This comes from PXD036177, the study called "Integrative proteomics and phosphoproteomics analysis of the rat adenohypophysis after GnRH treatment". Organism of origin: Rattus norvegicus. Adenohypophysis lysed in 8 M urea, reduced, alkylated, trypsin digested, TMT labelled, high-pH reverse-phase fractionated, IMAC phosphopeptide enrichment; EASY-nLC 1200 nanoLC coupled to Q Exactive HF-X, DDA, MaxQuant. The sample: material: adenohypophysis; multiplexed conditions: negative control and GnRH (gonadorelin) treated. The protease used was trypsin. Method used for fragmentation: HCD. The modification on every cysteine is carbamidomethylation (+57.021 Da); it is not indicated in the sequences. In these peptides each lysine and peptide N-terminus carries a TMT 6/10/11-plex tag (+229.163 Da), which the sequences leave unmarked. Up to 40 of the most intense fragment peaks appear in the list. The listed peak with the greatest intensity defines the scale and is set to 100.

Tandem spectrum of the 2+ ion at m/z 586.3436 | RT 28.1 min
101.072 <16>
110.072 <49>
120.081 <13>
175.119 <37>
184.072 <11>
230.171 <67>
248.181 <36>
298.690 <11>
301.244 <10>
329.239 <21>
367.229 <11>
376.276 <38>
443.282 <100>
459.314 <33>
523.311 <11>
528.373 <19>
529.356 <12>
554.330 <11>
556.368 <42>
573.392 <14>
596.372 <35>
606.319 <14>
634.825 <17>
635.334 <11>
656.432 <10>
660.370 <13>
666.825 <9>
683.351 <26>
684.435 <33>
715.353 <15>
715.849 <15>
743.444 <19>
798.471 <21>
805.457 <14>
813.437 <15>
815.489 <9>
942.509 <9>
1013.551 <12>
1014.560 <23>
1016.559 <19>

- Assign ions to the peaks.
  - 175.119: y1 +R
- 805.457: y7
- 367.229: b1 +H
- 813.437: b5
- 110.072: Imm-H
- 120.081: Imm-F
- 230.171: cleaved tag

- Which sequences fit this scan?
  HFEGLIAR
Confidence in the match: firm
Other candidates: none

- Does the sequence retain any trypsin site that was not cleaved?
  No missed sites.